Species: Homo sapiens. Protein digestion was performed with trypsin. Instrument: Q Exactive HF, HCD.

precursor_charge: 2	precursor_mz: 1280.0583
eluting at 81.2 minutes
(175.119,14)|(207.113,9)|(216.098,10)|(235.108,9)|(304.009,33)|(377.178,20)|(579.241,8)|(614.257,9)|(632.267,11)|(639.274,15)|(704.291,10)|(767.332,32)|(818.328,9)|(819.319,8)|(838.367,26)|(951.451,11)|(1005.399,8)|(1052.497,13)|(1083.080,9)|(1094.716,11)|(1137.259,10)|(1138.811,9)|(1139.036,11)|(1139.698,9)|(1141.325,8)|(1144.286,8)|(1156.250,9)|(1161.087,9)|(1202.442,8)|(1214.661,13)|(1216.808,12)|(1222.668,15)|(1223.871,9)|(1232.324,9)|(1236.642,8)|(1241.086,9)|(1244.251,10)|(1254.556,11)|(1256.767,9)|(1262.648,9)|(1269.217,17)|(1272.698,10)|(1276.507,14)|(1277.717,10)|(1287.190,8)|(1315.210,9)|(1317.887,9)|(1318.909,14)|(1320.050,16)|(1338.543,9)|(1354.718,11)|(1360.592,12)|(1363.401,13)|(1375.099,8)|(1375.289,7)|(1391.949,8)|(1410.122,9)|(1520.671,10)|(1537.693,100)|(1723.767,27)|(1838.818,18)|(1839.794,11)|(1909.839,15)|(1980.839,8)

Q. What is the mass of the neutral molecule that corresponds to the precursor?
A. It is 2558.102 Da, since (m/z − 1.00728) × 2 gives that value.

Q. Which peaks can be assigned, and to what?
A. 175.119 y1, 377.178 y3, 639.274 y5, 767.332 y7, 838.367 y8, 951.451 y9, 1052.497 y10, 1537.693 y14, 1723.767 y15, 1909.839 y17, 235.108 b2, 579.241 b5, 1520.671 y14-NH3, 632.267 b6-H2O, 704.291 b7-NH3, 818.328 b8-H2O, 819.319 b8-NH3, 1005.399 b9-NH3, 207.113 a2, 216.098 int(NT)

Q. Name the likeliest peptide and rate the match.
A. SFENTAADWPEMQTLAGAFDSDR (0.99)

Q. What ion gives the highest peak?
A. The peak at m/z 1537.693 belongs to y14, i.e. the last 14 residues (PEMQTLAGAFDSDR), charge 1+.

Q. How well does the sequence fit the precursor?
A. The mass error is 0.0 ppm, as the calculated m/z is 1280.0583.

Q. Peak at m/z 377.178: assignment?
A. Peak m/z 377.178 -> y3: the last 3 residues (SDR), charge 1+.

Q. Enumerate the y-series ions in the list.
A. y1, y3, y5, y7, y8, y9, y10, y14, y15 and y17.